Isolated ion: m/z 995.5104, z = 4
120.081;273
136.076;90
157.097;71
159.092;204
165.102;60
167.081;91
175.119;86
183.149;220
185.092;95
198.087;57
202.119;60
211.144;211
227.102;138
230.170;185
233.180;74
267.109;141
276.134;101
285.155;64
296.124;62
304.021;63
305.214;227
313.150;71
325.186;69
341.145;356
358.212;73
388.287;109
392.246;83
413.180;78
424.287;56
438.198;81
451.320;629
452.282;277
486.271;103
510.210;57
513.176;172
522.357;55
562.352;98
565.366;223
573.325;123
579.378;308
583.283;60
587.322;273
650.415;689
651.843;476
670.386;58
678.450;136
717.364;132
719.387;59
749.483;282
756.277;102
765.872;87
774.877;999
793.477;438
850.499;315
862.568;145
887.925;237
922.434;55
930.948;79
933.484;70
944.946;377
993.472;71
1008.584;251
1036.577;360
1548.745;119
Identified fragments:
451.320: y_1
579.378: y_2
650.415: y_3
749.483: y_4
862.568: y_5
452.282: b_1
565.366: b_2
678.450: b_3
793.477: b_4
850.499: b_5
1036.577: b_6
587.322: b_7²⁺
651.843: b_8²⁺
717.364: b_9²⁺
1548.745: b_10
774.877: b_10²⁺
887.925: b_12²⁺
944.946: b_13²⁺
993.472: b_14²⁺
562.352: y_2-NH3
765.872: b_10-H2O²⁺
424.287: a_1
1008.584: a_6
157.097: PS-CO internal
167.081: PS-H2O internal
183.149: PL-CO internal
185.092: PS internal
211.144: PL internal
227.102: PE internal
267.109: HE internal
276.134: FQ internal
313.150: QPS internal
325.186: NPL internal
341.145: PEN internal
358.212: PLF internal
438.198: PENP internal
486.271: PLFQ internal
510.210: GWHE internal
513.176: HEMD internal
120.081: Imm-F
159.092: Imm-W
305.214: tag ion
Possible identities:
- (+304.21)-FILDGWHEMDPENPLFQPSPSM(+15.99)NNLVAQK(+304.21) (0.99)
Modifications: a TMTpro tag on the N-terminus, oxidation on M22 and a TMTpro tag on K29; Formula: C167[13C]14H274N40[15N]4O52S2; Calculated mass: 3977.9941 Da; Intensity explained: 85%; Bonds covered: 18 of 28; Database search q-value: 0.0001; Precursor neutral mass: 3978.012 Da

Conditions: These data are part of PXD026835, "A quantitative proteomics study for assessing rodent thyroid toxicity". The sample was prepared from Rattus norvegicus. Sample conditions: strain: Wistar (RjHan:WI), male; material: liver; fraction: 2. Protease used: trypsin. Which instrument and fragmentation? Q Exactive HF and HCD.